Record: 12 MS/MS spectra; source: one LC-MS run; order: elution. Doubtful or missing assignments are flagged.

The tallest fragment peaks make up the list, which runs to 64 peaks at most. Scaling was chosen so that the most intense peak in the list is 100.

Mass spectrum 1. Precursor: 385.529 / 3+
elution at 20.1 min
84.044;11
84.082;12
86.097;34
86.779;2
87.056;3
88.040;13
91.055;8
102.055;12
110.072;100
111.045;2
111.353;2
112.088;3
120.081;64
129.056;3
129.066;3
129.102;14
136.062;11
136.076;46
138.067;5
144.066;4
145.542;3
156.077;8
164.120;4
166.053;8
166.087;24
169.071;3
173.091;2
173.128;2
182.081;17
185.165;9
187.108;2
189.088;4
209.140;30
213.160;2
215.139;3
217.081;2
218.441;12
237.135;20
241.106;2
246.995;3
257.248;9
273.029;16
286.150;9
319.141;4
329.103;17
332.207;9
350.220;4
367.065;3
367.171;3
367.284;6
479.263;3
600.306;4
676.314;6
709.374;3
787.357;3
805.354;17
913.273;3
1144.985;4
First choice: HVIENSRHY
Certainty: fairly confident, 90%
Modifications: none
Peak assignments: 84.044: imm(E-H2O), 86.097: imm(L/I), 87.056: imm(N), 102.055: imm(E), 110.072: imm(H), 112.088: imm(R-NH3), 136.076: imm(Y), 182.081: y1, 185.165: internal-VI-CO, 209.140: a2, 213.160: internal-VI, 237.135: b2, 319.141: y2, 332.207: b3-H2O, 350.220: b3, 479.263: b4, 676.314: y5, 787.357: y6-H2O, 805.354: y6

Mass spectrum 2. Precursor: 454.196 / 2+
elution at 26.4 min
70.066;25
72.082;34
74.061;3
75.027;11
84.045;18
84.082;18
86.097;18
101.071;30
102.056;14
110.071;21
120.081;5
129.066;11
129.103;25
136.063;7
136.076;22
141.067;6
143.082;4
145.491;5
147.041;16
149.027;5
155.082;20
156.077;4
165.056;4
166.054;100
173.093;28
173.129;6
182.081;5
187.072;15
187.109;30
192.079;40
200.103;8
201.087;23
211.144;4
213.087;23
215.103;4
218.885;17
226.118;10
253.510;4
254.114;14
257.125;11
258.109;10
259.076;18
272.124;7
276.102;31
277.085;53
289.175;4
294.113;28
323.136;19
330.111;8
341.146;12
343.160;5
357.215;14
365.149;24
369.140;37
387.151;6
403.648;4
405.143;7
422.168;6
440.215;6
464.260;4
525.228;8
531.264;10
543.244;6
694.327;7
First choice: EAADVGAQM[Oxidation]
Certainty: confident, 99%
Modifications: oxidation on M9
Peak assignments: 72.082: imm(V), 84.045: imm(E-H2O), 101.071: imm(Q), 102.056: a1, 166.054: y1, 173.093: a2, 201.087: b2, 254.114: b3-H2O, 257.125: internal-GAQ, 258.109: internal-AAD, 272.124: b3, 276.102: y2-H2O, 277.085: y2-NH3, 294.113: y2, 343.160: internal-ADVG, 365.149: y3, 369.140: b4-H2O, 387.151: b4, 405.143: y4-NH3, 422.168: y4, 525.228: b6-H2O, 543.244: b6

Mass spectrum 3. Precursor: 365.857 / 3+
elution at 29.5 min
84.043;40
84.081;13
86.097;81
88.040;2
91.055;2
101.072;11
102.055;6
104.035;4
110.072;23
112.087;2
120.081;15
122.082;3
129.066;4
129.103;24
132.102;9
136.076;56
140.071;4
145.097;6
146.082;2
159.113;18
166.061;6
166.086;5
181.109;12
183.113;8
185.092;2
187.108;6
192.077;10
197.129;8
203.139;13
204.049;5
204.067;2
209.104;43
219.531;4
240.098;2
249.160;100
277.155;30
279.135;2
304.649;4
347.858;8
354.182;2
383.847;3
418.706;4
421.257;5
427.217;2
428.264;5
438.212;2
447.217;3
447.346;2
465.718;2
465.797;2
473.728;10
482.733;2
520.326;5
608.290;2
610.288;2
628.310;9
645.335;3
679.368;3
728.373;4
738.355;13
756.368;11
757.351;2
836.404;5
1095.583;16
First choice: AHQDRVEQI
Certainty: leaning, 80%
Other contenders: none of these [doubtful, 20%]
Peak assignments: 84.043: imm(E-H2O), 86.097: imm(L/I), 88.040: imm(D), 101.072: imm(Q), 102.055: imm(E), 110.072: imm(H), 112.087: imm(R-NH3), 132.102: y1, 181.109: a2, 209.104: b2, 304.649: b5++, 354.182: b6++, 418.706: b7++, 473.728: b8-H2O++, 482.733: b8++, 608.290: b5, 836.404: b7

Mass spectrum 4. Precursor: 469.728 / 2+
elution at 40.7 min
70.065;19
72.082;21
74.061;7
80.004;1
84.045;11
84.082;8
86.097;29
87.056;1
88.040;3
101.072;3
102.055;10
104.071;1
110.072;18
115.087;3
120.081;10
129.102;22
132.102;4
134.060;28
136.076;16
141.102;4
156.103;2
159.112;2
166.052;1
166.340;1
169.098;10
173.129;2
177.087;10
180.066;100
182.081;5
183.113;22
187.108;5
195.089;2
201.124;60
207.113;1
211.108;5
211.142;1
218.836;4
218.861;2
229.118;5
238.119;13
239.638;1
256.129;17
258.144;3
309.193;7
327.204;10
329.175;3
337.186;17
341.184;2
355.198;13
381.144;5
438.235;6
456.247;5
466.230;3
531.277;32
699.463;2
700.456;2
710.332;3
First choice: unassigned

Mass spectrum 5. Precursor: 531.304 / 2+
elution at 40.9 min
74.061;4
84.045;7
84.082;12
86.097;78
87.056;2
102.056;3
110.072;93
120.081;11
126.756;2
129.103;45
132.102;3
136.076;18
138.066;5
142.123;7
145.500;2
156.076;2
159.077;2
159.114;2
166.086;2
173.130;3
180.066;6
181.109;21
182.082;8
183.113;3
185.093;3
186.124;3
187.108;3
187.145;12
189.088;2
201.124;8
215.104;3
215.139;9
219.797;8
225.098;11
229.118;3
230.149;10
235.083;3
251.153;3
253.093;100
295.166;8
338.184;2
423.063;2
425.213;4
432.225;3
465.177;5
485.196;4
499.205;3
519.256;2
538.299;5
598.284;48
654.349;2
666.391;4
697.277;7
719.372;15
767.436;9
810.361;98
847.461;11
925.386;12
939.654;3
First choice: ITKTVSHLY
Certainty: leaning, 80%
Other contenders: none of these [doubtful, 20%]
Peak assignments: 74.061: imm(T), 84.082: imm(K-NH3), 86.097: imm(L/I), 110.072: imm(H), 136.076: imm(Y), 182.082: y1, 187.145: a2, 215.139: b2, 295.166: y2, 338.184: internal-SHL, 425.213: internal-TVSH, 432.225: y3, 519.256: y4, 719.372: y6, 767.436: b7, 847.461: y7

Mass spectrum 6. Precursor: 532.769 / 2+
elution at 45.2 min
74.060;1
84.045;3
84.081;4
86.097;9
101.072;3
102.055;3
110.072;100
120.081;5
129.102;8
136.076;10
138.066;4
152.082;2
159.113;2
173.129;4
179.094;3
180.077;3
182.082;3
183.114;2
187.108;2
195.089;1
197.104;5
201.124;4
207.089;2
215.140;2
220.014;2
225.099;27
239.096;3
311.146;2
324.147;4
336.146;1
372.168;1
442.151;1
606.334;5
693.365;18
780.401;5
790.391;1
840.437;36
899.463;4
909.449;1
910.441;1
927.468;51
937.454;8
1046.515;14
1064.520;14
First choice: HSFSGVQRF
Certainty: fairly confident, 95%
Modifications: none
Peak assignments: 84.045: imm(Q-NH3), 101.072: imm(Q), 110.072: imm(H), 120.081: imm(F), 197.104: a2, 207.089: b2-H2O, 225.099: b2, 372.168: b3, 606.334: y5, 693.365: y6, 840.437: y7, 899.463: b8, 909.449: y8-H2O, 910.441: y8-NH3, 927.468: y8

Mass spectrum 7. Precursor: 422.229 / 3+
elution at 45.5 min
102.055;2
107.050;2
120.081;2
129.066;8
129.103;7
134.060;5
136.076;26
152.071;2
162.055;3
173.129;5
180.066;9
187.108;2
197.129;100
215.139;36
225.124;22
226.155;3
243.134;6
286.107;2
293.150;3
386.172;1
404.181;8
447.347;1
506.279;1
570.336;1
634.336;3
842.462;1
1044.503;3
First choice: ELYPKQIRAM[Oxidation]
Certainty: leaning, 75%
Other contenders: none of these [doubtful, 25%]
Peak assignments: 102.055: a1, 136.076: imm(Y), 215.139: a2, 225.124: b2-H2O, 243.134: b2, 506.279: y4, 570.336: y5-CH4SO, 634.336: y5, 842.462: y7-NH3

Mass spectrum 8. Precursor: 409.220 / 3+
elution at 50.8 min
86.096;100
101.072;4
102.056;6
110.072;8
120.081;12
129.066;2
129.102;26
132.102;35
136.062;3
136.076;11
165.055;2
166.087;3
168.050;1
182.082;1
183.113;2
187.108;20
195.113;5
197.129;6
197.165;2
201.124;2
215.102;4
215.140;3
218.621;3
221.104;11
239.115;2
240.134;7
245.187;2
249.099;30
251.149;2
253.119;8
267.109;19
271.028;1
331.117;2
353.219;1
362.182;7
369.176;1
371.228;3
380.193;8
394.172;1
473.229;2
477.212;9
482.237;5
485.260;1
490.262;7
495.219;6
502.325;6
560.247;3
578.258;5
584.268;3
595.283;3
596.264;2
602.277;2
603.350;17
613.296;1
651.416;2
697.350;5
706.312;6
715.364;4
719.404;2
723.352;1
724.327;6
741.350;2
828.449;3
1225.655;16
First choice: EHLDTQKELL
Certainty: confident, 99%
Modifications: none
Peak assignments: 86.096: imm(L/I), 101.072: imm(Q), 102.056: a1, 110.072: imm(H), 132.102: y1, 239.115: a2, 245.187: y2, 249.099: b2-H2O, 251.149: internal-HL, 267.109: b2, 353.219: internal-KEL-H2O, 362.182: b3-H2O, 371.228: internal-KEL, 380.193: b3, 477.212: b4-H2O, 482.237: b8-H2O++, 495.219: b4, 502.325: y4, 578.258: b5-H2O, 596.264: b5, 706.312: b6-H2O, 724.327: b6, 828.449: y7-H2O

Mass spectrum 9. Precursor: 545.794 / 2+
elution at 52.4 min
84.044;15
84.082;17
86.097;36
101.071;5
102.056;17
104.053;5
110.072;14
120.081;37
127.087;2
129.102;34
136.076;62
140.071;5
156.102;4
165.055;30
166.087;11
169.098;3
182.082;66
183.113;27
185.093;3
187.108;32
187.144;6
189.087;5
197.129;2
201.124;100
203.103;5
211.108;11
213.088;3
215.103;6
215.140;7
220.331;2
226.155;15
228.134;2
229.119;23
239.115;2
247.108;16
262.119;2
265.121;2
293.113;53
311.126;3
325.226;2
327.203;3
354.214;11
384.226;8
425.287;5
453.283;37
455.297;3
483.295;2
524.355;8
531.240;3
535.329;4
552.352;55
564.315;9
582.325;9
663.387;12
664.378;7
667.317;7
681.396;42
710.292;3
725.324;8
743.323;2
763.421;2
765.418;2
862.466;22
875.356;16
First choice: EVPKQVVEY
Certainty: fairly confident, 95%
Modifications: none
Peak assignments: 84.044: imm(E-H2O), 84.082: imm(K-NH3), 101.071: imm(Q), 102.056: a1, 136.076: imm(Y), 182.082: y1, 197.129: internal-VP, 201.124: a2, 211.108: b2-H2O, 226.155: internal-PK, 228.134: internal-QV, 229.119: b2, 293.113: y2-H2O, 311.126: y2, 325.226: internal-VPK, 327.203: internal-QVV, 354.214: internal-PKQ, 453.283: internal-VPKQ, 455.297: internal-KQVV, 552.352: internal-PKQVV, 564.315: b5-H2O, 582.325: b5, 663.387: b6-H2O, 681.396: b6, 765.418: y6, 862.466: y7

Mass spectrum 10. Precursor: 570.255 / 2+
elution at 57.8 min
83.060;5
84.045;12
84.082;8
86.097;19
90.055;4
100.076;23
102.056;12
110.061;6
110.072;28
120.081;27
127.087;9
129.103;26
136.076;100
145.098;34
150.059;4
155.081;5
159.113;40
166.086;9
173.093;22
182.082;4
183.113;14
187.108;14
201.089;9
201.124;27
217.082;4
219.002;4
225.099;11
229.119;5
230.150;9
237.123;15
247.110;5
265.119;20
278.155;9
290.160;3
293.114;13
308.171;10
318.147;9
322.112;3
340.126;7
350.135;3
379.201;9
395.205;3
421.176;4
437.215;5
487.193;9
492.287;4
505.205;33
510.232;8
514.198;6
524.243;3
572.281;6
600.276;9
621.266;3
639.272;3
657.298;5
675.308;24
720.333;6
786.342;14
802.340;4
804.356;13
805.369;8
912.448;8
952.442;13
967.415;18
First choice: no peptide assigned

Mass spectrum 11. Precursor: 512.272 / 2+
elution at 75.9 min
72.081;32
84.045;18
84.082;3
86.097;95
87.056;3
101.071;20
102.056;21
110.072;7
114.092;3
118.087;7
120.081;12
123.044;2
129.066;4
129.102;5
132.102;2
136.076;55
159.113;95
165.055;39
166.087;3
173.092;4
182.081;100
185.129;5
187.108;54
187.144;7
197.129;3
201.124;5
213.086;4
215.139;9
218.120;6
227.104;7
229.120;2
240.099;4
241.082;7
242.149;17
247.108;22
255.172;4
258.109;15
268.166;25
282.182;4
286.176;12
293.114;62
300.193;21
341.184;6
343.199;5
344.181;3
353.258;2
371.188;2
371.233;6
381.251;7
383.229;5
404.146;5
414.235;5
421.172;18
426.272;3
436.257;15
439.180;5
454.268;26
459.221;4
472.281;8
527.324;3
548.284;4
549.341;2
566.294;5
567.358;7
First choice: SVIATIQEY
Certainty: fairly confident, 90%
Modifications: none
Peak assignments: 72.081: imm(V), 84.045: imm(E-H2O), 86.097: imm(L/I), 101.071: imm(Q), 102.056: imm(E), 136.076: imm(Y), 159.113: a2, 173.092: internal-AT, 182.081: y1, 185.129: internal-IA, 187.108: b2, 187.144: internal-TI-CO, 197.129: internal-TI-H2O, 215.139: internal-TI, 240.099: internal-QE-H2O, 242.149: internal-IQ, 258.109: internal-QE, 268.166: internal-IAT-H2O, 282.182: b3-H2O, 286.176: internal-IAT, 293.114: y2-H2O, 300.193: b3, 343.199: internal-TIQ, 371.233: b4, 414.235: internal-ATIQ, 421.172: y3-H2O, 439.180: y3, 454.268: b5-H2O, 472.281: b5, 567.358: b6-H2O

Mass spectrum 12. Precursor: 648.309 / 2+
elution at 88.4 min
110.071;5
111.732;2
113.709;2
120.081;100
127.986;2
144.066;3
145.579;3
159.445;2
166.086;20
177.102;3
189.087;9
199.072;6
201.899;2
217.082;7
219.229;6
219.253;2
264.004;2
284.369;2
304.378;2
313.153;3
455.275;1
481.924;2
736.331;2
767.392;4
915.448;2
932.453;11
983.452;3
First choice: DTFPVHTQGFF
Certainty: fairly confident, 90%
Modifications: none
Peak assignments: 110.071: imm(H), 120.081: imm(F), 166.086: y1, 189.087: a2, 199.072: b2-H2O, 217.082: b2, 313.153: y2, 736.331: y6, 915.448: y8-NH3, 932.453: y8, 983.452: b9

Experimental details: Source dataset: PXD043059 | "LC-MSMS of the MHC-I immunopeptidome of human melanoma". Species sampled: Homo sapiens. Recorded for this sample: extract: MHC class I immunoprecipitated peptides. Undigested sample; no protease applied. MS used: orbitrap.